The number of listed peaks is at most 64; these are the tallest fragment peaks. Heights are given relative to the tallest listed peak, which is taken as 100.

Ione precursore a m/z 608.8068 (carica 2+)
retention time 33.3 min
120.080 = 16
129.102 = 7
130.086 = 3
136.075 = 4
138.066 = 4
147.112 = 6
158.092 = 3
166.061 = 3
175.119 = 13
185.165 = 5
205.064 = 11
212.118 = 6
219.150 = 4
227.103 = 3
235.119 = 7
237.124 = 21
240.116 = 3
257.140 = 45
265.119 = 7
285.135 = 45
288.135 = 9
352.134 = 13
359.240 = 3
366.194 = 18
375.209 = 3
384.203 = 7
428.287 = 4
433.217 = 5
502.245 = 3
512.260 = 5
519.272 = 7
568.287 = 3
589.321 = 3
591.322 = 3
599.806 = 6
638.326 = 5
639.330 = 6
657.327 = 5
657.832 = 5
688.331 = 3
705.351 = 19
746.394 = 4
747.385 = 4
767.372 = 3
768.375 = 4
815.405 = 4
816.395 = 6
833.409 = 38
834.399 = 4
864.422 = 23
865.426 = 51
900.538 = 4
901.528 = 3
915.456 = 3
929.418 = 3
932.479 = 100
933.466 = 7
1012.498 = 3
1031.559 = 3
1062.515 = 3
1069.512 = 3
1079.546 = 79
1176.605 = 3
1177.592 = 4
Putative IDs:
1. HFVQWC[Carbamidomethyl]ALR, near certain
Modifications: carbamidomethylation on C6; Formula: C56H81N17O12S; Precursor mass error: +1.6 ppm; Explained intensity: 59%; Backbone bonds with an ion: 8 of 8; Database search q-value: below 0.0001; Protein match: Deoxynucleoside triphosphate triphosphohydrolase SAMHD1 (Samhd1, Q60710); Position in protein: 610-618; Protein's organism: Mus musculus; Precursor neutral mass: 1215.599 Da; Stretches of unproven order: none
Marked peaks:
120.080 = 16 "Imm-F"
129.102 = 7 "?"
130.086 = 3 "?"
136.075 = 4 "?"
138.066 = 4 "?"
147.112 = 6 "?"
158.092 = 3 "y1-NH3"
166.061 = 3 "?"
175.119 = 13 "y1"
185.165 = 5 "?"
205.064 = 11 "?"
212.118 = 6 "?"
219.150 = 4 "?"
227.103 = 3 "?"
235.119 = 7 "?"
237.124 = 21 "?"
240.116 = 3 "?"
257.140 = 45 "a2"
265.119 = 7 "?"
285.135 = 45 "b2"
288.135 = 9 "?"
352.134 = 13 "?"
359.240 = 3 "y3"
366.194 = 18 "b3-H2O"
375.209 = 3 "?"
384.203 = 7 "b3"
428.287 = 4 "?"
433.217 = 5 "?"
502.245 = 3 "y4-NH3"
512.260 = 5 "b4"
519.272 = 7 "y4"
568.287 = 3 "?"
589.321 = 3 "?"
591.322 = 3 "?"
599.806 = 6 "prec-H2O++"
638.326 = 5 "?"
639.330 = 6 "?"
657.327 = 5 "?"
657.832 = 5 "?"
688.331 = 3 "y5-NH3"
705.351 = 19 "y5"
746.394 = 4 "?"
747.385 = 4 "?"
767.372 = 3 "?"
768.375 = 4 "?"
815.405 = 4 "?"
816.395 = 6 "?"
833.409 = 38 "y6"
834.399 = 4 "?"
864.422 = 23 "?"
865.426 = 51 "?"
900.538 = 4 "?"
901.528 = 3 "?"
915.456 = 3 "y7-NH3"
929.418 = 3 "b7"
932.479 = 100 "y7"
933.466 = 7 "?"
1012.498 = 3 "?"
1031.559 = 3 "?"
1062.515 = 3 "y8-NH3"
1069.512 = 3 "?"
1079.546 = 79 "y8"
1176.605 = 3 "?"
1177.592 = 4 "?"

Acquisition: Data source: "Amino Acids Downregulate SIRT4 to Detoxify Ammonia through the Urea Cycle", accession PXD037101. Origin (species): Mus musculus. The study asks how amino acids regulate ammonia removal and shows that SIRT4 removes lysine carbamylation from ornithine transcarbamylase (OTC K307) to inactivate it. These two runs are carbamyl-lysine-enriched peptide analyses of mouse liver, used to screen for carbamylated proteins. The sample: material: liver; extract: carbamyl-lysine peptide immunoenrichment. Protein digestion was performed with trypsin. Fragment spectra were generated by HCD and measured on Orbitrap Fusion Lumos.